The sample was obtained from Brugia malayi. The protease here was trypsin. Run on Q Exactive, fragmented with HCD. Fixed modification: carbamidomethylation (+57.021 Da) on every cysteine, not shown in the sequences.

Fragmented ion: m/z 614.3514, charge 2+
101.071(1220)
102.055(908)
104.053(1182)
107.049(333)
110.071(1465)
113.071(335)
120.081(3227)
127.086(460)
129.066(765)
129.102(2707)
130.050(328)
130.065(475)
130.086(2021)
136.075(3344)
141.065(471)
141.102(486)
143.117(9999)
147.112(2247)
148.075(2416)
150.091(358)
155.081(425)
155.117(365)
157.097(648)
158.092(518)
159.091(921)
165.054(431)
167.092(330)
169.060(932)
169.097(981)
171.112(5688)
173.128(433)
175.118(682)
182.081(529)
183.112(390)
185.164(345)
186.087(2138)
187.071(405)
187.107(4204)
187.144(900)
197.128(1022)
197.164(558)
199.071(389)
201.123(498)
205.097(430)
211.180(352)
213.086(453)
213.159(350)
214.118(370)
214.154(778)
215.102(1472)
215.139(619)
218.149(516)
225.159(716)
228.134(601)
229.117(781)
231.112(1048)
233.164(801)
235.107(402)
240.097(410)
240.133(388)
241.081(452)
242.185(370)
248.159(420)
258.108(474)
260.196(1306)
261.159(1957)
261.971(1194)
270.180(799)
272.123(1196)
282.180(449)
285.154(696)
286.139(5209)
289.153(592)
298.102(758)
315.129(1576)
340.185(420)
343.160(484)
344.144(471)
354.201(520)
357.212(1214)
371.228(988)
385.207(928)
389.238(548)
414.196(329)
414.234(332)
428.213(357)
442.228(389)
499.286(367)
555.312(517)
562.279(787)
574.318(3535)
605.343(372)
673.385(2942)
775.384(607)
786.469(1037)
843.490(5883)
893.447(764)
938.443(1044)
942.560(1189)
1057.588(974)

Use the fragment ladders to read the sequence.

The precursor ion (m/z 614.3514, charge 2+) has a neutral mass of 1226.688 Da.

The y ladder begins at 19.018 (water plus a proton) and is read from the C-terminus:
y1 147.112: +128.094 = K
y2 260.196: +113.084 = L/I
y3 389.238: +129.042 = E
y5 574.318: +185.080 = a gap consistent with A + N, or G + Q
y6 673.385: +99.067 = V
y7 786.469: +113.084 = L/I
y8 843.490: +57.021 = G
y9 942.560: +99.070 = V
y10 1057.588: +115.028 = D
Subtract the last y ion from the whole peptide (MH+): 170.11 = a gap consistent with A + V, or G + L/I

b-ion ladder, read starting at the N-terminus, from a single proton (1.007):
b2 171.112: +170.105 = a gap consistent with A + V, or G + L/I
b3 286.139: +115.027 = D
b4 385.207: +99.068 = V
b5 442.228: +57.021 = G
b6 555.312: +113.084 = L/I

These steps get as far as [gap 170.105]DVGLV[gap 185.080]ELK, leaving the gaps open. Mass does not tell L from I, so L stands for either.

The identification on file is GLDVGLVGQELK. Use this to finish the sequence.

The gap of 170.105 is GL, calculated 170.106.
The gap of 185.080 is GQ, calculated 185.080.
The peptide's calculated mass is 1226.687 Da.

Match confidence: 0.99
Peak labels: a2+ (143.117) | y8+ (843.490) | b2+ (171.112) | b3+ (286.139) | int. DV-CO (187.107) | y5+ (574.318) | y6+ (673.385) | y1-H2O+ (129.102) | y1+ (147.112) | int. GQ (186.087) | y1-NH3+ (130.086) | int. GQE (315.129) | int. DV (215.102) | y2+ (260.196) | imm(Q) (101.071) | a4+ (357.212) | int. DVG (272.123) | y9+ (942.560) | y7+ (786.469) | y3-H2O+ (371.228) | y10+ (1057.588) | b4+ (385.207) | imm(E) (102.055) | int. VGL (270.180) | int. LD (229.117) | int. VGQ (285.154) | int. VG (157.097) | y3+ (389.238) | int. GQ-CO (158.092) | b6+ (555.312) | int. LD-CO (201.123) | int. QE (258.108) | int. QE-H2O (240.097) | b5+ (442.228) | p-H2O++ (605.343) | y2-H2O+ (242.185) | y4-H2O+ (499.286) | int. GQEL (428.213) | int. LV (213.159) | int. LV-CO (185.164) | a5+ (414.234) | int. VGQE (414.196)